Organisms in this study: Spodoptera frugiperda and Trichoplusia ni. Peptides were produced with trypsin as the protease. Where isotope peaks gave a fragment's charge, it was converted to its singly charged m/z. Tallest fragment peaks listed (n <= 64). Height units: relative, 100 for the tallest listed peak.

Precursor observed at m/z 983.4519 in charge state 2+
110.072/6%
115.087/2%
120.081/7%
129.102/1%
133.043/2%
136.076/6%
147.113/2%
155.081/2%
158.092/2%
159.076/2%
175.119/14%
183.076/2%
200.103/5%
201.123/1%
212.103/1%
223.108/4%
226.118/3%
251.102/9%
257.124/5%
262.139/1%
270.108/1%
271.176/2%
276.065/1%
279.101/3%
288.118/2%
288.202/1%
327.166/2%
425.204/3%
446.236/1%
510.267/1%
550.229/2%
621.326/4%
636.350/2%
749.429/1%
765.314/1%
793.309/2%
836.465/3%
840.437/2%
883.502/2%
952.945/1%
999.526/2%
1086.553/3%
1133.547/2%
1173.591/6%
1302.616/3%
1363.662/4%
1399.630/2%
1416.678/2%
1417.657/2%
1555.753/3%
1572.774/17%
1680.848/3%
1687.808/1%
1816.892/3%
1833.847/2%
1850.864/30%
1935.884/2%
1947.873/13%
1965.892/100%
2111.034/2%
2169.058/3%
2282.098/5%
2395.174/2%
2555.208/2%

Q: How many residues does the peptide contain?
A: The peptide is 16 residues long.

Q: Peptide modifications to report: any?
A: No.

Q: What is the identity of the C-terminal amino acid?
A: Arginine, i.e. R.

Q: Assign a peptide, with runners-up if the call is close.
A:
1) DYDRNESSYSLSNFLR, 0.99

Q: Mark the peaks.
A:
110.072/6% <n/a>
115.087/2% <n/a>
120.081/7% <immonium F>
129.102/1% <n/a>
133.043/2% <n/a>
136.076/6% <immonium Y>
147.113/2% <n/a>
155.081/2% <n/a>
158.092/2% <y1-17>
159.076/2% <n/a>
175.119/14% <y1>
183.076/2% <n/a>
200.103/5% <n/a>
201.123/1% <n/a>
212.103/1% <n/a>
223.108/4% <n/a>
226.118/3% <n/a>
251.102/9% <a2>
257.124/5% <n/a>
262.139/1% <n/a>
270.108/1% <n/a>
271.176/2% <y2-17>
276.065/1% <n/a>
279.101/3% <b2>
288.118/2% <n/a>
288.202/1% <y2>
327.166/2% <n/a>
425.204/3% <n/a>
446.236/1% <n/a>
510.267/1% <n/a>
550.229/2% <b4>
621.326/4% <n/a>
636.350/2% <y5>
749.429/1% <y6>
765.314/1% <a6>
793.309/2% <b6>
836.465/3% <y7>
840.437/2% <n/a>
883.502/2% <n/a>
952.945/1% <n/a>
999.526/2% <y8>
1086.553/3% <y9>
1133.547/2% <n/a>
1173.591/6% <y10>
1302.616/3% <y11>
1363.662/4% <n/a>
1399.630/2% <y12-17>
1416.678/2% <y12>
1417.657/2% <n/a>
1555.753/3% <y13-17>
1572.774/17% <y13>
1680.848/3% <n/a>
1687.808/1% <y14>
1816.892/3% <n/a>
1833.847/2% <y15-17>
1850.864/30% <y15>
1935.884/2% <n/a>
1947.873/13% <n/a>
1965.892/100% <precursor>
2111.034/2% <n/a>
2169.058/3% <n/a>
2282.098/5% <n/a>
2395.174/2% <n/a>
2555.208/2% <n/a>